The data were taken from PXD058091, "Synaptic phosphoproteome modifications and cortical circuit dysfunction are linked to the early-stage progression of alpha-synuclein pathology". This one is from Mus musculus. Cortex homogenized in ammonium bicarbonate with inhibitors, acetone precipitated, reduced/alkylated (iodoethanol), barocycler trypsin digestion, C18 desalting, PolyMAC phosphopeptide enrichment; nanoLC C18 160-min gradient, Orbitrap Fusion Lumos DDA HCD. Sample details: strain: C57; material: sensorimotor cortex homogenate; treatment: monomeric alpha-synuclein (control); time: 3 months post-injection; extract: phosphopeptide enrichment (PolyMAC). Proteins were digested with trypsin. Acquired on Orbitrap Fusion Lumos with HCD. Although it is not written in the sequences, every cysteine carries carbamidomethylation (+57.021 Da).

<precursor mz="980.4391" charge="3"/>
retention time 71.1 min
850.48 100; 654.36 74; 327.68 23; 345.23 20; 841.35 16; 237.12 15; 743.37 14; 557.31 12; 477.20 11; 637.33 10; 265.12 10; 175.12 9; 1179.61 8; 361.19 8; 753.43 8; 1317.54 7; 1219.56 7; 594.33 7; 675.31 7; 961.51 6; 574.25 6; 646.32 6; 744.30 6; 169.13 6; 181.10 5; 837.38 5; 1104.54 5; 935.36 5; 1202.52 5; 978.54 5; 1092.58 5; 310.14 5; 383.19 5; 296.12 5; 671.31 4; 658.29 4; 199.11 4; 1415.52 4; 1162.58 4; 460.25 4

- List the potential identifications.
  TYET[Phospho]PPPS[Phospho]PGLDPTFSNQPVPPDAVR [probable, 95%]

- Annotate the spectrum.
  850.48 (y8) | 654.36 (y6) | 327.68 (y6(2+)) | 345.23 (y3) | 237.12 (a2) | 557.31 (y5) | 477.20 (b4-H3PO4) | 637.33 (y6-NH3) | 265.12 (b2) | 175.12 (y1) | 1179.61 (y11) | 753.43 (y7) | 1317.54 (b12-H3PO4) | 675.31 (internal PTFSNQ) | 961.51 (y9-NH3) | 574.25 (b5-H3PO4) | 181.10 (internal PT-H2O) | 935.36 (b8-H3PO4) | 1202.52 (b11-H3PO4) | 978.54 (y9) | 1092.58 (y10) | 310.14 (internal PPD) | 383.19 (internal PGLD) | 671.31 (b6-H3PO4) | 199.11 (internal PT) | 1415.52 (b12) | 1162.58 (y11-NH3) | 460.25 (y4)